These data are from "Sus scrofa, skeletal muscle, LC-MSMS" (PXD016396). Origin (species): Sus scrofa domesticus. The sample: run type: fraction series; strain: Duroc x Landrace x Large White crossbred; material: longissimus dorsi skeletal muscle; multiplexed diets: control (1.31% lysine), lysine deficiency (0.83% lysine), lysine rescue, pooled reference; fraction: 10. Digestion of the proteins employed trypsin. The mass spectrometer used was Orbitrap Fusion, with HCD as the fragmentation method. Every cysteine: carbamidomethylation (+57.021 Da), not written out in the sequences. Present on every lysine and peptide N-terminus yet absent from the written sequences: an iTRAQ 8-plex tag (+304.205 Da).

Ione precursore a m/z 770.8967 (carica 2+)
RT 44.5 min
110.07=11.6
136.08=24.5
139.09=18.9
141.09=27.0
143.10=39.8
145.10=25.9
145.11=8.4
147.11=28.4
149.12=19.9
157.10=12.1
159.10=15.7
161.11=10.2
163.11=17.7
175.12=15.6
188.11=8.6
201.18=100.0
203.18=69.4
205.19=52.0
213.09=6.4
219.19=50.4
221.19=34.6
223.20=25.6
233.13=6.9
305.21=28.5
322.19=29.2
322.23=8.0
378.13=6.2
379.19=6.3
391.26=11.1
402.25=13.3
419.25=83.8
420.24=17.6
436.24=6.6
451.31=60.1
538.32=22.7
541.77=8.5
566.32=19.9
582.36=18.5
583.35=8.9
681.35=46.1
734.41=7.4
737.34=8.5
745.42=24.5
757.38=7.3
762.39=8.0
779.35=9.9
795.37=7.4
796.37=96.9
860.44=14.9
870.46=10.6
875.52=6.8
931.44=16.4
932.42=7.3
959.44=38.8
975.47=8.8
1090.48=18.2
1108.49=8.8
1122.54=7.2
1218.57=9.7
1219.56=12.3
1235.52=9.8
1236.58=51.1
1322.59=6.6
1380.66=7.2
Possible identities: {"NFDDYMK": "99%"}
Modifications: only the fixed ones
Elemental formula: C55[13C]14H105N15[15N]2O20S
Error: -4.2 ppm
Share of listed intensity explained: 38%
Cleavages seen: 6 of 6
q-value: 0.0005
Stretches of unproven order: none
Fragment annotation: immonium Y 136.08; FDD internal 378.13; a1 391.26; b1 419.25; y1 451.31; a2 538.32; b2 566.32; y2 582.36; b3 681.35; y3 745.42; p-NH3++ 762.39; b4-NH3 779.35; b4 796.37; y4 860.44; a5 931.44; b5 959.44; y5 975.47; b6 1090.48; y6 1122.54